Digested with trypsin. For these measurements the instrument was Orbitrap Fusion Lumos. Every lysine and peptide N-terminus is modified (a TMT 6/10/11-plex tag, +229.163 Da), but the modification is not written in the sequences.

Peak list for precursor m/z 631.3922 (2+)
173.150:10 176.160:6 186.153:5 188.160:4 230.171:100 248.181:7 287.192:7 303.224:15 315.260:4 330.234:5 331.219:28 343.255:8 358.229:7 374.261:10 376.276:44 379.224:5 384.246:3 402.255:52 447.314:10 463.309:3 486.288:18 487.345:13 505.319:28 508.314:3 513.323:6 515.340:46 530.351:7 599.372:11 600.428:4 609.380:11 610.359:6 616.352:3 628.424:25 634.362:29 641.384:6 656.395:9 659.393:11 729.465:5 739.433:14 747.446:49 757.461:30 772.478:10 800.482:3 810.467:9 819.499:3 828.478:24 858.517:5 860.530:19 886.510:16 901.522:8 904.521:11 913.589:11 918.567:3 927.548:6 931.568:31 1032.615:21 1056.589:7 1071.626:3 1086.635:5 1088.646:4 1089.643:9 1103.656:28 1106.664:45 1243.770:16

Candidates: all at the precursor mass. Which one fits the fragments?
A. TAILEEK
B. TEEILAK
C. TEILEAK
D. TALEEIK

Answer: A, TAILEEK. Match counts for b and y ions: 12 for A, 5 for B, 5 for C and 8 for D.

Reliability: secure, 99%
What each peak is: 376.28: y1; 505.32: y2; 634.36: y3; 747.45: y4; 860.53: y5; 931.57: y6; 331.22: b1; 402.26: b2; 515.34: b3; 628.42: b4; 757.46: b5; 886.51: b6; 616.35: y3-18; 384.25: b2-18; 303.22: a1; 374.26: a2; 487.35: a3; 600.43: a4; 858.52: a6; 230.17: whole tag